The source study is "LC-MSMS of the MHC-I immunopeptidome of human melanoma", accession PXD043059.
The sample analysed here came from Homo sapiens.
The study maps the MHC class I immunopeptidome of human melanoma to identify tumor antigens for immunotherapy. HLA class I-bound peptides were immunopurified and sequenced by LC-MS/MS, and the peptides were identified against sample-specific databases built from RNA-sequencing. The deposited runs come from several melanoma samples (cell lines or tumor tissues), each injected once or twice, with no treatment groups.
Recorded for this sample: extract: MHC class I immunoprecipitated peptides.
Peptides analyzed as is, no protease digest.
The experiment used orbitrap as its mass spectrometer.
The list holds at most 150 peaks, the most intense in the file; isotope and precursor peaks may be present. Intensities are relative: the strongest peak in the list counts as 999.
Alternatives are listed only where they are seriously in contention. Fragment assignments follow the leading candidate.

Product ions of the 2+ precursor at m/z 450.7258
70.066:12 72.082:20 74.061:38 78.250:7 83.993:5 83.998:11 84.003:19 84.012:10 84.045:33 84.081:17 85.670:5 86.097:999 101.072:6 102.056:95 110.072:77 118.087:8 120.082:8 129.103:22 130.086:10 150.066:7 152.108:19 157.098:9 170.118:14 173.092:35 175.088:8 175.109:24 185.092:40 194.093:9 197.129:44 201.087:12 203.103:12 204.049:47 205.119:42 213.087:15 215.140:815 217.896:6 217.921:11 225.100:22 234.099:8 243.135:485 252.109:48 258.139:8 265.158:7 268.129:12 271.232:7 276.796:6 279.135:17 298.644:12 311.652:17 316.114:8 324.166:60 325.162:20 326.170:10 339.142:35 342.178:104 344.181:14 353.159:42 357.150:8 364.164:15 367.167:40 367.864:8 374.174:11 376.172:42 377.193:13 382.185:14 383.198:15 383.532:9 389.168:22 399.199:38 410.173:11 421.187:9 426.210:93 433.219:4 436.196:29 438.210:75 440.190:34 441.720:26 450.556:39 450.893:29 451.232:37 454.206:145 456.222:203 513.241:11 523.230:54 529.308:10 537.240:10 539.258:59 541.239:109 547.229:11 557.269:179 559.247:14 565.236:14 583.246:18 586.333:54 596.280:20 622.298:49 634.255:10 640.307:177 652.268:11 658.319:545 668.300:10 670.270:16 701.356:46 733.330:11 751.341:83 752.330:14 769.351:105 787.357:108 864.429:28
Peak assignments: y1 +V (118.087), y2 +S (205.119), y3 +H (342.178), y4 +G (399.199), y5 +G (456.222), y6 +T (557.269), y6^2+ (279.135), y7 +T (658.319), y8 +E (787.357), b2 +LE (243.135), b3 +T (344.181), y3-H2O (324.166), y5-H2O (438.210), y6-H2O (539.258), y7-H2O (640.307), y8-H2O (769.351), b3-H2O (326.170), a2 (215.140), p-H2O^2+ (441.720), int. TT-CO (175.109), int. TT-H2O (185.092), int. TT (203.103), int. HS (225.100), int. GGH (252.109), int. GGHS (339.142), int. TGGH (353.159), int. ETTG (389.168), Imm-V (72.082), Imm-T (74.061), Imm-E-H2O (84.045), Imm-L/I (86.097), Imm-E (102.056), Imm-H (110.072)
Likeliest peptide: LETTGGHSV (0.99)
Elemental formula: C37H61N11O15; Share of listed intensity explained: 73%; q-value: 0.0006; Observed mass: 899.437 Da; Order not shown by the fragments: none